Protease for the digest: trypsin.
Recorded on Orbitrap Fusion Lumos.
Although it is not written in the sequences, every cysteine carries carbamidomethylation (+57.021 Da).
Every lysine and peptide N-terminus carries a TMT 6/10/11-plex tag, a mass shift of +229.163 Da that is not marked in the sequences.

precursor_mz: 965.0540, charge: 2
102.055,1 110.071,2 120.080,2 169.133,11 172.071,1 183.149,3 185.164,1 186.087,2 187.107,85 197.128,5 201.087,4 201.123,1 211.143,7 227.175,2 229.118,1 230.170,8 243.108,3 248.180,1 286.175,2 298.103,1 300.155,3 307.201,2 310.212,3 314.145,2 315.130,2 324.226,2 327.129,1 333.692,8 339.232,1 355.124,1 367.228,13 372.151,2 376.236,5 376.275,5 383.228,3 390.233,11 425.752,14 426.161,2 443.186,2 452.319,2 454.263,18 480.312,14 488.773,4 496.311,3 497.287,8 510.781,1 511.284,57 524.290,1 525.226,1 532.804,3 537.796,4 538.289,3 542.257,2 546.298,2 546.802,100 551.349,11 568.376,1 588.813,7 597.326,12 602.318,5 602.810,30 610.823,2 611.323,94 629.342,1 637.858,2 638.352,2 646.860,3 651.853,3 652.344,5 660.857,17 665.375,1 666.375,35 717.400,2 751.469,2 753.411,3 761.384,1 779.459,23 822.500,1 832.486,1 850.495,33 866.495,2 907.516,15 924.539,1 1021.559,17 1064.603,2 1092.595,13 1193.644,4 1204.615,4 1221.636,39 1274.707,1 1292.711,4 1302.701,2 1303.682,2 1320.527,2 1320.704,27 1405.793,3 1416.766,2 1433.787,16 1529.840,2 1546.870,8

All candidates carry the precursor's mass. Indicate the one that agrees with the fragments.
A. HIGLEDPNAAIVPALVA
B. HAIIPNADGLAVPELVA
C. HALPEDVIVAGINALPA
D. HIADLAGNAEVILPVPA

Candidate D. Matches (b and y ions) = 4 for A, 2 for B, 6 for C and 22 for D.

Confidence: 0.99
Annotation:
immonium E 102.06
immonium H 110.07
int(PV-CO) 169.13
int(GN) 172.07
int(LP-CO) 183.15
int(NA) 186.09
y2 187.11
int(PV) 197.13
int(AE) 201.09
int(DL-CO) 201.12
int(LP) 211.14
int(IL) 227.18
int(DL) 229.12
tag ion 230.17
int(AGN) 243.11
y3 286.18
int(IAD) 300.16
int(LPV) 310.21
int(AGNA) 314.15
int(NAE) 315.13
int(ILP) 324.23
a1 339.23
b1 367.23
int(GNAE) 372.15
y4 383.23
a2 452.32
b2 480.31
y5 496.31
b8++ 511.28
b9-H2O++ 537.80
b9-NH3++ 538.29
b9++ 546.80
b3 551.35
b10-H2O++ 602.32
b10-NH3++ 602.81
b10++ 611.32
b11-H2O++ 651.85
b11-NH3++ 652.34
b11++ 660.86
b4 666.38
b12++ 717.40
a5 751.47
b5 779.46
a6 822.50
b6-H2O 832.49
b6 850.50
b7 907.52
b8 1021.56
a9 1064.60
b9 1092.60
a10 1193.64
b10-NH3 1204.62
b10 1221.64
a11 1292.71
b11-H2O 1302.70
b11-NH3 1303.68
b11 1320.70
a12 1405.79
b12-NH3 1416.77
b12 1433.79
b13-NH3 1529.84
b13 1546.87